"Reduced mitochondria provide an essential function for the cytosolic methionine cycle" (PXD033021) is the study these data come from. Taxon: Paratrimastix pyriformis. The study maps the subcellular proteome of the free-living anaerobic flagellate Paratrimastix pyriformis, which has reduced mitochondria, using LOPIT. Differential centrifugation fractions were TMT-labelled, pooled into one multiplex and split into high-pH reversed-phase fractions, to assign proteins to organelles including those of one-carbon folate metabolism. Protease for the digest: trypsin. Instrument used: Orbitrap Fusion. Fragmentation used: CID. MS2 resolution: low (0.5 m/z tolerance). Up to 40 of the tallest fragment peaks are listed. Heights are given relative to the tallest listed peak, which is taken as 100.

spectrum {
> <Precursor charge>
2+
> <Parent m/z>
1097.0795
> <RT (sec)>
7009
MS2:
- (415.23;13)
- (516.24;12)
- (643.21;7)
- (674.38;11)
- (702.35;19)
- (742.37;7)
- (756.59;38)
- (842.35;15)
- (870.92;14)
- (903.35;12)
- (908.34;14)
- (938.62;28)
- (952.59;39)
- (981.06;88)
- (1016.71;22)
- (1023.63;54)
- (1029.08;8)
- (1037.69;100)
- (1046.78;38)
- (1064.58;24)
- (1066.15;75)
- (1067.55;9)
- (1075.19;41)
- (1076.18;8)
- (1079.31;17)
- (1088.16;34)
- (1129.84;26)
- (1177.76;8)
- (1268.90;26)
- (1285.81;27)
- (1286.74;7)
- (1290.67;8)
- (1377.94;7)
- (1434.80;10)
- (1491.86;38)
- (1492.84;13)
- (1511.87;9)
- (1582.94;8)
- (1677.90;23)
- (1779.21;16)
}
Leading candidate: [TMT6plex]-GQTWGGSLIRPEATGYGLT
Chance of being right: 0.99
Formula: C95[13C]4H154N25[15N]O30 | Calculated mass: 2192.1429 Da | Precursor mass error: +0.7 ppm | Matched intensity: 68% | Backbone bonds with an ion: 14 of 18 | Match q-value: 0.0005 | Precursor neutral mass: 2192.144 Da | Peptide ends: one end was not made by the enzyme
Peak labels: [(908.34, "y9"), (1064.58, "y10 +R"), (1177.76, "y11 +I"), (1290.67, "y12 +L"), (1377.94, "y13 +S"), (1434.80, "y14 +G"), (1491.86, "y15 +G"), (1677.90, "y16 +W"), (1779.21, "y17 +T"), (415.23, "b2 +[TMT6plex]-GQ"), (516.24, "b3 +T"), (702.35, "b4 +W"), (903.35, "b7 +GGS"), (1016.71, "b8 +L"), (1129.84, "b9 +I"), (1285.81, "b10 +R"), (1511.87, "b12 +PE"), (756.59, "b12^2"), (1582.94, "b13 +A"), (952.59, "b16^2 +TGY"), (981.06, "b17^2 +G"), (1037.69, "b18^2 +L"), (742.37, "b5-NH3"), (1268.90, "b10-NH3"), (674.38, "a4"), (1088.16, "p-H2O^2"), (1286.74, "b10 isotope"), (1492.84, "y15 isotope")]